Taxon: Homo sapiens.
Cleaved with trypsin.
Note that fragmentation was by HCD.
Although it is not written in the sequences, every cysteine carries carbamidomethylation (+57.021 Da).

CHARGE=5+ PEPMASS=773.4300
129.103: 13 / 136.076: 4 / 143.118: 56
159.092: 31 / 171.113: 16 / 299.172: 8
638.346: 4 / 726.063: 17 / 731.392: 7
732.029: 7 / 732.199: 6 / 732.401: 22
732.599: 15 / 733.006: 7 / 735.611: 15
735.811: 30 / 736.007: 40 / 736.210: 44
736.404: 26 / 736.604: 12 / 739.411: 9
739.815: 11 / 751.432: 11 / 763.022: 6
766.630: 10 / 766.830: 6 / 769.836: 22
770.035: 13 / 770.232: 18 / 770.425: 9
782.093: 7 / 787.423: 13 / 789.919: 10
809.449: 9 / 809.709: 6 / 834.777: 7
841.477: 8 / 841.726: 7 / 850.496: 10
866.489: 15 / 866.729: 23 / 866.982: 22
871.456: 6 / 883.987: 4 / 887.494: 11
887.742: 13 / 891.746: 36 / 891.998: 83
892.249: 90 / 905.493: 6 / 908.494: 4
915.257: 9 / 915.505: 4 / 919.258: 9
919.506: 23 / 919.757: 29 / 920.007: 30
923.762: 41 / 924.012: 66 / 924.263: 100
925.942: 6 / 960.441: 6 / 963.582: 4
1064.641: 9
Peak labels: 638.346 -> y5+, 751.432 -> y6+ +I, 850.496 -> y7+ +V, 963.582 -> y8+ +L, 1064.641 -> y9+ +T, 171.113 -> b2+ +GL, 299.172 -> b3+ +Q, 129.103 -> y1-H2O+, 143.118 -> a2+, 769.836 -> parent-H2O^5, 770.035 -> parent-NH3^5, 136.076 -> imm. Y, 770.232 -> parent-NH3^5 iso1, 770.425 -> parent-NH3^5 iso2
Peptide: GLQTTQN(+0.98)GRFYAISARFKPFSNKGKTLVIQYTVK
ID confidence: long shot
Other contenders: GLQTTQNGRFYAISARFKPFSNKGKTLVIQYTVK isolated at M+1 - long shot; GLQTTQNGRFYAISARFKPFSN(+0.98)KGKTLVIQYTVK - long shot
Precursor neutral mass: 3862.114 Da